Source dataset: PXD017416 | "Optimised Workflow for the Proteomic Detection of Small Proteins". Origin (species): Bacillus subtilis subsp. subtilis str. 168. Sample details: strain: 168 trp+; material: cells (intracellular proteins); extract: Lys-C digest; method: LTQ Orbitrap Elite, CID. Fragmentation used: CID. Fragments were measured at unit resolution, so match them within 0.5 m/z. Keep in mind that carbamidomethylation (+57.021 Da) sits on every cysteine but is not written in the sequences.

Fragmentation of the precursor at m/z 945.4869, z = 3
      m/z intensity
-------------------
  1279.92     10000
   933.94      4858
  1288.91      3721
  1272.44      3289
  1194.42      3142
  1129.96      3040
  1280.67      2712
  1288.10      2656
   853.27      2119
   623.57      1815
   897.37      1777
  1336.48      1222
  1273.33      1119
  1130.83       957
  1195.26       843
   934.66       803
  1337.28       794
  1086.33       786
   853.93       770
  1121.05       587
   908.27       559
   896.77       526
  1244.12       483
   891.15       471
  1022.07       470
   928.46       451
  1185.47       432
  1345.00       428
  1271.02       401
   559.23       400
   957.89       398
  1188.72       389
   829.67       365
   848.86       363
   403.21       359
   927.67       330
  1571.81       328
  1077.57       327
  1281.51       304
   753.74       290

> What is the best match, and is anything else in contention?
QYGVESQEVLNQVDRLNRMISDLK
P(correct): 0.99

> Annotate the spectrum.
y10²⁺ 623.57; y15²⁺ 908.27; y16²⁺ 957.89; y17²⁺ 1022.07; y18²⁺ 1086.33; y19²⁺ 1129.96; y19³⁺ 753.74; y20²⁺ 1194.42; y21²⁺ 1244.12; y21³⁺ 829.67; y22²⁺ 1272.44; b22²⁺ 1288.10; b5-H2O 559.23; b14-H2O 1571.81; b22-H2O³⁺ 853.27; b23-NH3²⁺ 1336.48

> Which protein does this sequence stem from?
Protein YukE (yukE, C0SP85), residues 18 to 41.

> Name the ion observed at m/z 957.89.
At m/z 957.89 the ion is y16²⁺, which denotes the last 16 residues (VLNQVDRLNRMISDLK), charge 2+.